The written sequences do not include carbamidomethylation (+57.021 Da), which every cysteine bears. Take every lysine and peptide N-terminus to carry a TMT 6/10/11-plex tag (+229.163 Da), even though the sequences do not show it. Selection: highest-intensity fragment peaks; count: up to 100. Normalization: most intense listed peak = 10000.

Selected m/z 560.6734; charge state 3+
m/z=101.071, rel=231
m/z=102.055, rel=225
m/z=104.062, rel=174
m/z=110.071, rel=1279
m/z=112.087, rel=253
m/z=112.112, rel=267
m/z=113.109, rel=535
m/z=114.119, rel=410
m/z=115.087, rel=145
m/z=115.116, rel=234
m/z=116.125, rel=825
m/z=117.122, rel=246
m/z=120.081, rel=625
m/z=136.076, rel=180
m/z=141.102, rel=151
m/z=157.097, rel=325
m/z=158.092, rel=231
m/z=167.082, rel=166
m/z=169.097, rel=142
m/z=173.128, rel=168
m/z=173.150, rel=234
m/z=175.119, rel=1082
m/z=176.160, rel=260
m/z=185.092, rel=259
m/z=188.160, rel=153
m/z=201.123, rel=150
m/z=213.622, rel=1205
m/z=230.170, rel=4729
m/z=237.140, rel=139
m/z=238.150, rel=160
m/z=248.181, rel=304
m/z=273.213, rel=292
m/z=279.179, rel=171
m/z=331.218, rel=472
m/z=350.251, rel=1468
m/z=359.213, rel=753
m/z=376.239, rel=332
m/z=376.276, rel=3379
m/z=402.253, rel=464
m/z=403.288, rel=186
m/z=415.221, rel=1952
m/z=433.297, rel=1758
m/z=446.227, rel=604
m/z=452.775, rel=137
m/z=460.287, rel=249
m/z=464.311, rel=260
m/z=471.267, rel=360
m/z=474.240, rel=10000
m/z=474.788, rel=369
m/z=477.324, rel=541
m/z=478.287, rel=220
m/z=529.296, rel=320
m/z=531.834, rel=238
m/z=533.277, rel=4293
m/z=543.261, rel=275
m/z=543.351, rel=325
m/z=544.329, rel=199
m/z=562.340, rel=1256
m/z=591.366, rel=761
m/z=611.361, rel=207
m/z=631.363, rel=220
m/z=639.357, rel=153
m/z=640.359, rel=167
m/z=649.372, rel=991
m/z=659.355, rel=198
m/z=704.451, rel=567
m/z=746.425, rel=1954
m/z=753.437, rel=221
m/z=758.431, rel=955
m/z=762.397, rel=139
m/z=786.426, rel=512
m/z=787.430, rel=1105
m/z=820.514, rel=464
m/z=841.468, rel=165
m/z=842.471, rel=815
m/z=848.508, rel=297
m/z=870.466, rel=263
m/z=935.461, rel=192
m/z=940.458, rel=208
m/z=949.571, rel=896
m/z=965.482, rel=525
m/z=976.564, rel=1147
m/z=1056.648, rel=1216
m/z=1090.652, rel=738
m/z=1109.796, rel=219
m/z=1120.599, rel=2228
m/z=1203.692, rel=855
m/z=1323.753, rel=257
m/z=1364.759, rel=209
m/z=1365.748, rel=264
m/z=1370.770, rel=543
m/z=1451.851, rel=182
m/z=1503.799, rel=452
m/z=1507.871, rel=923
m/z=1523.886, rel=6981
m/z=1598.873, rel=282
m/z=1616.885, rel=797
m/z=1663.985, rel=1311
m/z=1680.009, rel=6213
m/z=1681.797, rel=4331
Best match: KCTQLNTK
Confidence in the match: highly likely
Not ruled out: n/a
Calculated monoisotopic mass: 1679.0009 Da | Precursor mass error: -1.5 ppm | Matched intensity: 22% | Bond coverage: 5 of 7 | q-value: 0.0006 | From protein: BRCA1-associated protein (BRAP, Q7Z569) | Location: 472-479 | Protein's organism: Homo sapiens | Neutral mass: 1678.998 Da | Order not shown by the fragments: K1-T3
Interpreted peaks: imm. Q = 101.071, cleaved tag = 230.170, y1 = 376.276, y2 = 477.324, y3 = 591.366, y4 = 704.451, a3 = 820.514, b3 = 848.508, b4 = 976.564, b6 = 1203.692, p = 1680.009

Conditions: This one is from Homo sapiens. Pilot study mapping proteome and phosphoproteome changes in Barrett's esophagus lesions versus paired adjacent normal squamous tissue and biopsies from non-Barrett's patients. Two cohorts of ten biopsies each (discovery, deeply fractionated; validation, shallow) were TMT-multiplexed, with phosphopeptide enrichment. Recorded for this sample: material: esophageal biopsy; multiplexed: Barrett's esophagus, paired adjacent normal and non-Barrett's control biopsies. The protein sample was treated with trypsin for digestion. The experiment used Q Exactive HF-X as its mass spectrometer. Where isotope peaks gave a fragment's charge, it was converted to its singly charged m/z.